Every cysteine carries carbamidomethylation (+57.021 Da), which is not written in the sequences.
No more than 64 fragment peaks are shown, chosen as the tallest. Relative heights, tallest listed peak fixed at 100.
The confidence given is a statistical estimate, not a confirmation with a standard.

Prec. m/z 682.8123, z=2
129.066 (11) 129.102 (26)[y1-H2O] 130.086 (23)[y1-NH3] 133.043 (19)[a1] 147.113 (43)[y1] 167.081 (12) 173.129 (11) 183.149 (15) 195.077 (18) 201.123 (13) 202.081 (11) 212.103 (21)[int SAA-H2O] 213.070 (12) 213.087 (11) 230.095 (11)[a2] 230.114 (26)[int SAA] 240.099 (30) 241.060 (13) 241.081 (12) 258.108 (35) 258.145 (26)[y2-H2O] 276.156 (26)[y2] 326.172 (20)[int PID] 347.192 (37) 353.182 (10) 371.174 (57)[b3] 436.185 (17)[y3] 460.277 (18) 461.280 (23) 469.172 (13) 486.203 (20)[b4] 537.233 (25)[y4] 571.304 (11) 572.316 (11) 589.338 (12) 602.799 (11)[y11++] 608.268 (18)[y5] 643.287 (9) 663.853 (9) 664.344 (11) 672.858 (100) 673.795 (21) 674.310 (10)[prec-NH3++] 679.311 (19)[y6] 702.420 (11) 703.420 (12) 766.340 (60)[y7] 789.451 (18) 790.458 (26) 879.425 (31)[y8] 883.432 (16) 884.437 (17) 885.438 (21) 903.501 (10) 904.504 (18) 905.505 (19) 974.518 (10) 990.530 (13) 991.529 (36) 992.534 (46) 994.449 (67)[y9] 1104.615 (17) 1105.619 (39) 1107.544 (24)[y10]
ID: CPIDLSAATCEK
Probability: 99%
PTMs: only the fixed ones; Elemental formula: C55H93N15O21S2; Mass error: -0.8 ppm; Share of listed intensity explained: 42%; Precursor neutral mass: 1363.610 Da

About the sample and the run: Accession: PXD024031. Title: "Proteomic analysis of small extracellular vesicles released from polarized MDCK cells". The specimen is from Canis lupus familiaris. The sample: strain: MDCK; material: small extracellular vesicles (100,000 g pellet) from conditioned medium; medium: culture medium without fetal bovine serum. Digestion enzyme: trypsin. Measurements were performed with Q Exactive as the instrument.